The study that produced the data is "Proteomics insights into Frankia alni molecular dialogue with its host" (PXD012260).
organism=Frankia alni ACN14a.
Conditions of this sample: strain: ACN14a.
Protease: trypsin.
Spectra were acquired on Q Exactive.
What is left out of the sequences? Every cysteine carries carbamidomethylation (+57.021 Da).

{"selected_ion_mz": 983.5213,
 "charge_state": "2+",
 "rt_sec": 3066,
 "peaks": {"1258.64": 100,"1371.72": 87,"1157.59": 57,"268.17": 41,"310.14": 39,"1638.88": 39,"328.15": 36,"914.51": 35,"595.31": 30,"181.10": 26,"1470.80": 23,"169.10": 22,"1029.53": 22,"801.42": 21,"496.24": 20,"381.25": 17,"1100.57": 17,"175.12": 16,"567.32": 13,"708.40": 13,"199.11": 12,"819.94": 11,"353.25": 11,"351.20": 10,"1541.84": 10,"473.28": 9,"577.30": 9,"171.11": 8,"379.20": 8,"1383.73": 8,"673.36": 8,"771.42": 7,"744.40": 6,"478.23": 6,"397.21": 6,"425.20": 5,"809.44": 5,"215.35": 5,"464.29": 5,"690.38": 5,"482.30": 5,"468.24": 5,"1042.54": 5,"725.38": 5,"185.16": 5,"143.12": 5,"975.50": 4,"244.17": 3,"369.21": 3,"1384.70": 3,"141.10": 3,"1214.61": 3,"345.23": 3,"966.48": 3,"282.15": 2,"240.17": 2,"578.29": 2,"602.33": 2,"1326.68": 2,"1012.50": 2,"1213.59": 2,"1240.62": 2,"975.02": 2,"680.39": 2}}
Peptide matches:
1. PTEPAVITGADLGAAEQAVR: 0.90
Modifications: none
Chemical formula: C84H140N24O30
Intensity explained: 89%
From protein: NIPSNAP domain-containing protein (FRAAL0400, Q0RTM3)
Species: Frankia alni
Neutral mass: 1965.028 Da
Residues the ladder does not order: P1-T2, A18-V19
Labelled peaks: 175.12: y1, 345.23: y3, 473.28: y4, 602.33: y5, 673.36: y6, 744.40: y7, 801.42: y8, 914.51: y9, 1029.53: y10, 1100.57: y11, 1157.59: y12, 1258.64: y13, 1371.72: y14, 1470.80: y15, 1541.84: y16, 771.42: y16++, 1638.88: y17, 819.94: y17++, 199.11: b2, 328.15: b3, 425.20: b4, 496.24: b5, 595.31: b6, 708.40: b7, 809.44: b8, 1012.50: y10-NH3, 1240.62: y13-H2O, 181.10: b2-H2O, 310.14: b3-H2O, 478.23: b5-H2O, 577.30: b6-H2O, 690.38: b7-H2O, 171.11: a2, 397.21: a4, 468.24: a5, 567.32: a6, 141.10: internal PA-CO, 169.10: internal PA, 268.17: internal PAV, 381.25: internal PAVI, 482.30: internal PAVIT